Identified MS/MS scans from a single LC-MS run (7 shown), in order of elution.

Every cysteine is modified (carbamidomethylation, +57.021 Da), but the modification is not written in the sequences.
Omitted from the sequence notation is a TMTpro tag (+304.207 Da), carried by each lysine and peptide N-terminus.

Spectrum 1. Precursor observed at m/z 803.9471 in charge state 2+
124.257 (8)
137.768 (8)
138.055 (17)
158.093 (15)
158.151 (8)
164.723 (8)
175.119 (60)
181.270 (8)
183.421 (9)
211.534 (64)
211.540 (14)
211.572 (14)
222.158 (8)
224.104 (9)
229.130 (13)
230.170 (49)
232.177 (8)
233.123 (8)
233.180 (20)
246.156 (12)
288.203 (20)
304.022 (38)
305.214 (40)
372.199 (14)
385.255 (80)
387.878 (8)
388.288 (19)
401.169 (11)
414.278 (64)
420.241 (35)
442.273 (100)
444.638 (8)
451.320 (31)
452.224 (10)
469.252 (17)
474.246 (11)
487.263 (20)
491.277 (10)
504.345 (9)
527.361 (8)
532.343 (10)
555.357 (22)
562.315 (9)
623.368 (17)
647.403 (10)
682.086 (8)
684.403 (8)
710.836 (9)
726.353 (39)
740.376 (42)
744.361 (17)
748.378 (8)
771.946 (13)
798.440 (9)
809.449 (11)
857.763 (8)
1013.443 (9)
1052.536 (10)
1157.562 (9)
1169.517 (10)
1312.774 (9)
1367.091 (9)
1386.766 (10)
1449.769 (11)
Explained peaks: 451.320 y1+ +K; 623.368 y3+ +GD; 442.273 b1+ +H; 555.357 b2+ +I; 684.403 b3+ +E; 798.440 b4+ +N; 414.278 a1+; 527.361 a2+; 305.214 intact tag
Assignment: HIENGQGDK selected as M+1 [98%]
Bond coverage: 6 of 8; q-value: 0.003; Protein's organism: Rattus norvegicus; Precursor neutral mass: 1605.880 Da (M+1 peak)

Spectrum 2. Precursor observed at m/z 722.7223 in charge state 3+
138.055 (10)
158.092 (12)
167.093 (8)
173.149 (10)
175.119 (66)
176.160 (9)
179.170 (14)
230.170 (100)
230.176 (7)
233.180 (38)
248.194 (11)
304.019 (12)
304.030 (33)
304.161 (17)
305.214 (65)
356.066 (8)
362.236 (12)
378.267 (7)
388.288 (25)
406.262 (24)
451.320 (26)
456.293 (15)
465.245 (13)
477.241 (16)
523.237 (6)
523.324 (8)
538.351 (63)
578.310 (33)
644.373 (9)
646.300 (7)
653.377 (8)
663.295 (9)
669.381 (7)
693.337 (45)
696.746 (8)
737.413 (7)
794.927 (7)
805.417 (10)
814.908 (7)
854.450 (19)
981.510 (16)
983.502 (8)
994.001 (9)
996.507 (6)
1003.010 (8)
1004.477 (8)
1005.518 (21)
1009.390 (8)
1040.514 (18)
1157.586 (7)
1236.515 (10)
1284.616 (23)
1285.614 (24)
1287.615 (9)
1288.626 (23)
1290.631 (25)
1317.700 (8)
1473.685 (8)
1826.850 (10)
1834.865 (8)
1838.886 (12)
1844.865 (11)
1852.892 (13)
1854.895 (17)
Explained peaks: 451.320 y1+ +K; 538.351 y2+ +S; 653.377 y3+ +D; 854.450 y5+ +SN; 983.502 y6+ +E; 1040.514 y7+ +G; 406.262 b1+ +T; 578.310 b3+ +GD; 693.337 b4+ +D; 378.267 a1+; 305.214 intact tag
Assignment: TGDDKGESNDSK selected as M+1 [99%]
Bond coverage: 9 of 11; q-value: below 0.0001; Protein's organism: Rattus norvegicus; Precursor neutral mass: 2165.145 Da (M+1 peak)

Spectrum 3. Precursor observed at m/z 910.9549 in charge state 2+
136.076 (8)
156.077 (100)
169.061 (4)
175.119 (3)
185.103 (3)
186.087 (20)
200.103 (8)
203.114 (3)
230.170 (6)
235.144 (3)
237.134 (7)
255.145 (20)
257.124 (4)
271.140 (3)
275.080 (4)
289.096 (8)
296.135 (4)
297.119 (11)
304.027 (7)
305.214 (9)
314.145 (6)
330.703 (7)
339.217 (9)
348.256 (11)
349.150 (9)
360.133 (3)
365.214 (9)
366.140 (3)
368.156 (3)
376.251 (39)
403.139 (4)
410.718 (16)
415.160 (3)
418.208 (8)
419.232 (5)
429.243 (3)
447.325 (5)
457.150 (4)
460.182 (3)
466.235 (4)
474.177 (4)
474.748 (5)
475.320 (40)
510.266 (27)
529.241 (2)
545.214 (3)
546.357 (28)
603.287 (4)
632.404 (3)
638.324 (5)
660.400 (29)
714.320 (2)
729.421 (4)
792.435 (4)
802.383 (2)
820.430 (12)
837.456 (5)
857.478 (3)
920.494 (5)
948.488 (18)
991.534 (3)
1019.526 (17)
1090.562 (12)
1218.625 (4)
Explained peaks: 156.077 y1+ +H; 255.145 y2+ +V; 418.208 y3+ +Y; 603.287 y5+ +GQ; 802.383 y7+ +AQ; 376.251 b1+ +A; 475.320 b2+ +V; 546.357 b3+ +A; 660.400 b4+ +N; 820.430 b5+ +C; 948.488 b6+ +Q; 1019.526 b7+ +A; 1090.562 b8+ +A; 1218.625 b9+ +Q; 237.134 y2-H2O+; 529.241 y4-NH3+; 714.320 y6-NH3+; 348.256 a1+; 447.325 a2+; 632.404 a4+; 792.435 a5+; 920.494 a6+; 991.534 a7+; 186.087 internal AN; 200.103 internal QA; 257.124 internal AQG; 271.140 internal QAA; 275.080 internal NC; 289.096 internal CQ; 314.145 internal QGQ; 349.150 internal GQY; 360.133 internal CQA; 403.139 internal NCQ; 474.177 internal ANCQ; 136.076 Y immonium; 305.214 intact tag
Assignment: AVANCQAAQGQYVH [99%]
Precursor mass error: -0.4 ppm; Bond coverage: 12 of 13; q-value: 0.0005; Protein's organism: Rattus norvegicus; Precursor neutral mass: 1819.895 Da

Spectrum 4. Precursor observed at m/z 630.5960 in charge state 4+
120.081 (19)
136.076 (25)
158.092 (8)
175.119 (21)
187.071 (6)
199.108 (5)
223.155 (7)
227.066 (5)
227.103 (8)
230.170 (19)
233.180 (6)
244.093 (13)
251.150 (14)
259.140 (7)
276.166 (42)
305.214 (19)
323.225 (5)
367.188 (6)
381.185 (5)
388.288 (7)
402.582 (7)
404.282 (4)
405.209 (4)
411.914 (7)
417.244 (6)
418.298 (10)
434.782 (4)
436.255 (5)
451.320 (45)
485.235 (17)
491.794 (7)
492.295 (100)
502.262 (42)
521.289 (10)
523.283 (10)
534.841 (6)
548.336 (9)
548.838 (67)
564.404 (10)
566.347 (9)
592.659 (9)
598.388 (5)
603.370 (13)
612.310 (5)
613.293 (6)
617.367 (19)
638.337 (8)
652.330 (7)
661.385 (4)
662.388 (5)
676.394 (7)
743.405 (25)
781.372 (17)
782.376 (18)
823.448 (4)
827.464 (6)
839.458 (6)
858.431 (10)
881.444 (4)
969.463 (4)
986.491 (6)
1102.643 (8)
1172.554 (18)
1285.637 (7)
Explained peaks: 175.119 y1+ +R; 276.166 y2+ +T; 405.209 y3+ +E; 502.262 y4+ +P; 743.405 y6+ +LQ; 858.431 y7+ +D; 986.491 y8+ +Q; 1172.554 y10+ +GE; 1285.637 y11+ +L; 436.255 b1+ +M; 434.782 b2++ +K; 492.295 b3++ +D; 548.838 b4++ +L; 617.367 b5++ +H; 411.914 b5+++; 592.659 b10+++; 158.092 y1-NH3+; 259.140 y2-NH3+; 485.235 y4-NH3+; 612.310 y5-H2O+; 613.293 y5-NH3+; 969.463 y8-NH3+; 187.071 internal GE; 199.108 internal PE-CO; 223.155 internal LH-CO; 227.103 internal PE; 244.093 internal QD; 251.150 internal LH; 548.336 internal KD; 305.214 intact tag
Assignment: MKDLHLGEQDLQPETR selected as M+1 [99%]
Bond coverage: 13 of 15; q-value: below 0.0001; Precursor neutral mass: 2518.355 Da (M+1 peak)

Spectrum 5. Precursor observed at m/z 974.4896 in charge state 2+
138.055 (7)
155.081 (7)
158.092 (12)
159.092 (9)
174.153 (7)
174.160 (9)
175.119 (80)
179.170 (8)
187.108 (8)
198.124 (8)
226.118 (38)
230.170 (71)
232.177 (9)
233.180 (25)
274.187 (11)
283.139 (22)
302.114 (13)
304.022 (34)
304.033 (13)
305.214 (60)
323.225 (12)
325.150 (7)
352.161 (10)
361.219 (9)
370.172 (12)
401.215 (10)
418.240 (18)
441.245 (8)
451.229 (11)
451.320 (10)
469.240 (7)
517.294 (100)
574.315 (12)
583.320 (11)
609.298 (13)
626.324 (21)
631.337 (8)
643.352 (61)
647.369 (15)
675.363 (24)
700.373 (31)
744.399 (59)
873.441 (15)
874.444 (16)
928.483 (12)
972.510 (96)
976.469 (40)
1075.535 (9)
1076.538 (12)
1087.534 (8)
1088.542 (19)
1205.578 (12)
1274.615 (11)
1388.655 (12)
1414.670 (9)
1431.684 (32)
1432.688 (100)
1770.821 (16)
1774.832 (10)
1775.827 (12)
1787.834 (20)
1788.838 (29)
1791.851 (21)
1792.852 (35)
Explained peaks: 175.119 y1+ +R; 274.187 y2+ +V; 361.219 y3+ +S; 418.240 y4+ +G; 643.352 y6+ +PQ; 744.399 y7+ +T; 873.441 y8+ +E; 972.510 y9+ +V; 1087.534 y10+ +D; 1431.684 y13+ +GTW; 517.294 b2+ +PD; 574.315 b3+ +G; 675.363 b4+ +T; 976.469 b6+ +WD; 1075.535 b7+ +V; 158.092 y1-NH3+; 401.215 y4-NH3+; 626.324 y6-NH3+; 1414.670 y13-NH3+; 647.369 a4+; 187.108 internal SV; 198.124 internal PQ-CO; 226.118 internal PQ; 283.139 internal PQG; 302.114 internal WD; 370.172 internal PQGS; 469.240 internal PQGSV; 159.092 W immonium; 305.214 intact tag; 874.444 y8+ isotope; 1076.538 b7+ isotope
Assignment: PDGTWDVETPQGSVR [99%]
Precursor mass error: -0.6 ppm; Bond coverage: 12 of 14; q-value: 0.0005; Protein's organism: Rattus norvegicus; Precursor neutral mass: 1946.965 Da

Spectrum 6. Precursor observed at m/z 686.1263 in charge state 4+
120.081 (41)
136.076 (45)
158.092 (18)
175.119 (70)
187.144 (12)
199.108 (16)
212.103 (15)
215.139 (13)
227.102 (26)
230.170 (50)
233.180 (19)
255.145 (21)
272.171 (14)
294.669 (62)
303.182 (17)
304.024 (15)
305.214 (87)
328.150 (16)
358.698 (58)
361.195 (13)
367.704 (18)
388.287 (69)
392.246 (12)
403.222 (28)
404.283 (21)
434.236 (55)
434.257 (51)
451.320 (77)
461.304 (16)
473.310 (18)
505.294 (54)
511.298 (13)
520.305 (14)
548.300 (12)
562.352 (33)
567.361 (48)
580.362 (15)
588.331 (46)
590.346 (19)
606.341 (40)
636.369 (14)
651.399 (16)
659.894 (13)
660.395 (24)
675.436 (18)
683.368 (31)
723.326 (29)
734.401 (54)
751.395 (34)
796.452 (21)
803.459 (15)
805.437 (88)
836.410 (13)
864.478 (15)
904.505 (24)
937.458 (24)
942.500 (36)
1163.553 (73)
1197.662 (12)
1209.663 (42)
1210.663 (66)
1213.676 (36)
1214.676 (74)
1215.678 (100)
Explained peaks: 175.119 y1+ +R; 434.236 y4+ +AST; 723.326 y7+ +SSD; 836.410 y8+ +L; 937.458 y9+ +T; 1163.553 y11+ +PE; 434.257 b1+ +E; 505.294 b2+ +A; 606.341 b3+ +T; 734.401 b4+ +Q; 805.437 b5+ +A; 904.505 b6+ +V; 158.092 y1-NH3+; 588.331 b3-H2O+; 328.150 internal PET; 675.436 internal LEK; 305.214 intact tag
Assignment: EATQAVLEKPETLSSDASTR [99%]
Precursor mass error: +0.8 ppm; Bond coverage: 12 of 19; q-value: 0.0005; Protein's organism: Rattus norvegicus; Precursor neutral mass: 2740.476 Da

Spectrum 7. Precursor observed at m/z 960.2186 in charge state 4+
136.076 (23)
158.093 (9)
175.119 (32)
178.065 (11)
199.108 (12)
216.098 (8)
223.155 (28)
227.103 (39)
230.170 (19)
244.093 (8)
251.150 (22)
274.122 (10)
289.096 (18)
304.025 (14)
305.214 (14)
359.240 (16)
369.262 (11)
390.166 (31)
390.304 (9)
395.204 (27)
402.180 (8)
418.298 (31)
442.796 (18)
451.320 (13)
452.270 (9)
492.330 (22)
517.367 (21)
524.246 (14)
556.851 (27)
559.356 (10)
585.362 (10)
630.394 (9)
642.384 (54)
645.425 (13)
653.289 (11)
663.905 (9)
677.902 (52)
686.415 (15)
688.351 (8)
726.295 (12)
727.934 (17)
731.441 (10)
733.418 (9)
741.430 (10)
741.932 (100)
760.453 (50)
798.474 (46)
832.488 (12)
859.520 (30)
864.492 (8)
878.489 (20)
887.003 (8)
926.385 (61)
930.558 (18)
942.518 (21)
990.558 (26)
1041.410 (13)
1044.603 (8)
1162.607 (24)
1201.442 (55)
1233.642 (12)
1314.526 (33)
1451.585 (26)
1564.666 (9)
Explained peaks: 175.119 y1+ +R; 395.204 y3+ +YG; 524.246 y4+ +E; 653.289 y5+ +E; 926.385 y8+ +GSE; 1041.410 y9+ +D; 1201.442 y10+ +C; 1314.526 y11+ +I; 1451.585 y12+ +H; 726.295 y12++; 1564.666 y13+ +I; 369.262 b1++ +K; 442.796 b2++ +F; 492.330 b3++ +V; 556.851 b4++ +E; 585.362 b5++ +G; 642.384 b6++ +N; 677.902 b7++ +A; 741.932 b8++ +Q; 798.474 b9++ +L; 878.489 b10++ +C; 942.518 b11++ +Q; 158.093 y1-NH3+; 733.418 b8-NH3++; 199.108 internal PE-CO; 223.155 internal IH-CO; 227.103 internal PE; 251.150 internal IH; 274.122 internal LC; 289.096 internal CQ; 390.166 internal PEY; 402.180 internal QLC; 136.076 Y immonium; 305.214 intact tag
Assignment: KFVEGNAQLCQPEYIHICDGSEEEYGR selected as M+1 [99%]
Bond coverage: 21 of 26; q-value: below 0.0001; Protein's organism: Rattus norvegicus; Precursor neutral mass: 3836.845 Da (M+1 peak)

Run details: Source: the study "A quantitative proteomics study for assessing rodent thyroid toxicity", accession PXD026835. The sample comes from Rattus norvegicus. The sample: strain: Wistar (RjHan:WI), male; material: liver; fraction: 2. The proteins underwent trypsin digestion. The fragmentation method was HCD, and the measurements were made on Q Exactive HF.